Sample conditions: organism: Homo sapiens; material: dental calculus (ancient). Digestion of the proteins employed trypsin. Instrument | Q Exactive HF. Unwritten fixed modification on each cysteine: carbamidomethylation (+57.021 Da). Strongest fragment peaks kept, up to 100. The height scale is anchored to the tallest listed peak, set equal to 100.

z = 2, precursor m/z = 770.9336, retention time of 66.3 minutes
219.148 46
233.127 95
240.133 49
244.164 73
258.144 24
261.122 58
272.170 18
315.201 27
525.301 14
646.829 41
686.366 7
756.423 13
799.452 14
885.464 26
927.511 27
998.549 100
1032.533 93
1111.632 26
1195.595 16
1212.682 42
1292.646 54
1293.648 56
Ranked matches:
#1 GSLATLAQLEELAPK - high, 99%
Mods: none; Formula: C68H117N17O23; Error: +1.2 ppm; Share of listed intensity explained: 44%; Cleavages seen: 9 of 14; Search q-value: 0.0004; Observed mass: 1539.853 Da
Matched peaks: 240.133 [b3-H2O], 244.164 [y2], 258.144 [b3], 315.201 [y3], 525.301 [b6-H2O], 686.366 [y6], 799.452 [y7], 927.511 [y8], 998.549 [y9], 1111.632 [y10], 1212.682 [y11]
Likely interfering peptide: FVPYFEEEILPR (2+), giving 272.170 [y2], 756.423 [y6], 885.464 [y7], 1032.533 [y8], 1195.595 [y9], 1292.646 [y10]